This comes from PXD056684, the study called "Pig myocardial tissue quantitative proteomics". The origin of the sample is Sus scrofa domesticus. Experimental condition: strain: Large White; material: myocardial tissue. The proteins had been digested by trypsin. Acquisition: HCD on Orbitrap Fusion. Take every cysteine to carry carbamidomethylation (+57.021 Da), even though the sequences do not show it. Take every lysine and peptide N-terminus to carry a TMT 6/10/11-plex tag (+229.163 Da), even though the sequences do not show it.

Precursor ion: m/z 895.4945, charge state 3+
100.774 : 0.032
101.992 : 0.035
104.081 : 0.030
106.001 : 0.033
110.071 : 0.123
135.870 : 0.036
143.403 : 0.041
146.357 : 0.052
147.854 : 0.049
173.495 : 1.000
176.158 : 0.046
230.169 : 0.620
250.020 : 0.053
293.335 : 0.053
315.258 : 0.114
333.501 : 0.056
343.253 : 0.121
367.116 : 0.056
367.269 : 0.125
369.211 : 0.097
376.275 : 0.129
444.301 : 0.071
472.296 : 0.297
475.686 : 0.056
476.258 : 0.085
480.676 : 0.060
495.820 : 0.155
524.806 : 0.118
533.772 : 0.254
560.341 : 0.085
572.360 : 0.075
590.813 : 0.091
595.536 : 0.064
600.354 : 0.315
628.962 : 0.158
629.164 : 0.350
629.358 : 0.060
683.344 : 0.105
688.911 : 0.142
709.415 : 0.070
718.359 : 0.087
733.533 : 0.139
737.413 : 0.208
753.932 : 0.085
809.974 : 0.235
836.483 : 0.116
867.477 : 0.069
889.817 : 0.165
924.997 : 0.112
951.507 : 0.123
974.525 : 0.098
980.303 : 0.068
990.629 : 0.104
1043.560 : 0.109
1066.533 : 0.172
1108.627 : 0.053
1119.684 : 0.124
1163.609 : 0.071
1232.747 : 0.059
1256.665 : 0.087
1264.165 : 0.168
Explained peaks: [(376.275, "y1"), (733.533, "y2"), (367.269, "y2^2"), (990.629, "y4"), (495.820, "y4^2"), (1119.684, "y5"), (560.341, "y5^2"), (1232.747, "y6"), (688.911, "y8^2"), (809.974, "y10^2"), (867.477, "y11^2"), (924.997, "y12^2"), (974.525, "y13^2"), (343.253, "b1"), (472.296, "b2"), (600.354, "b3"), (737.413, "b4"), (369.211, "b4^2"), (836.483, "b5"), (951.507, "b6"), (476.258, "b6^2"), (1066.533, "b7"), (533.772, "b7^2"), (683.344, "b10^2"), (315.258, "a1"), (444.301, "a2"), (572.360, "a3"), (709.415, "a4"), (889.817, "prec-NH3^3"), (110.071, "immonium H"), (230.169, "whole tag")]
Peptide candidates:
1. LEQHVDDLEGSLEQEKK - 0.99
Theoretical neutral mass: 2683.4637 Da
Bonds covered: 14 of 16
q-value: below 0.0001
Neutral mass: 2683.462 Da
Order not shown by the fragments: L8-E9, Q14-E15